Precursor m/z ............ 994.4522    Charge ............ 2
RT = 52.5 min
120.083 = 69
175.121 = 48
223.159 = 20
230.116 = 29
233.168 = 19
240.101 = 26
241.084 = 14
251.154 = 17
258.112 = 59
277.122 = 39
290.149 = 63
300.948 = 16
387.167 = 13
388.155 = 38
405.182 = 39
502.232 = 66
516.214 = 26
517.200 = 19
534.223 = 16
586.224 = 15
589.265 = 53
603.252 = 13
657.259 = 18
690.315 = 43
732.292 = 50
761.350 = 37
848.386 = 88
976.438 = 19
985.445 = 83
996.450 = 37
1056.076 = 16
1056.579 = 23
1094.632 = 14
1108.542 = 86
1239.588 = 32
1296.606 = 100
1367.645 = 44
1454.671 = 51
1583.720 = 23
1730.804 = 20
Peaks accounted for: 175.121 y1 +R | 290.149 y2 +D | 502.232 y4 +PD | 589.265 y5 +S | 690.315 y6 +T | 761.350 y7 +A | 848.386 y8 +S | 1108.542 y10 +IF | 1239.588 y11 +M | 1296.606 y12 +G | 1367.645 y13 +A | 1454.671 y14 +S | 1730.804 y16 +FE | 258.112 b2 +QE | 405.182 b3 +F | 534.223 b4 +E | 1583.720 b15 | 387.167 y3-H2O | 240.101 b2-H2O | 241.084 b2-NH3 | 388.155 b3-NH3 | 516.214 b4-H2O | 517.200 b4-NH3 | 603.252 b5-H2O | 732.292 b7-NH3 | 230.116 a2 | 985.445 p-H2O^2+ | 277.122 int(EF) | 120.083 Imm-F
Best candidate: QEFESAGMIFSATSPDDR
Confidence in the match: very high
Calculated monoisotopic mass: 1986.8629 Da
Precursor error: +13.5 ppm
Share of listed intensity explained: 86%
Backbone bonds with an ion: 15 of 17
Source protein: CTP synthase (pyrG, A0A9Q3SX49)
Residues: 476-493
Organism: Leuconostoc gasicomitatum
Precursor neutral mass: 1986.890 Da

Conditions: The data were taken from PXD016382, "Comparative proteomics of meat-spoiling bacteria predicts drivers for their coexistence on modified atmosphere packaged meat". Conditions of this sample: material: bacterial cells; medium: meat simulation medium; time: exponential growth phase. The digest was prepared with trypsin. Spectra were acquired by HCD fragmentation; the instrument was Q Exactive HF-X.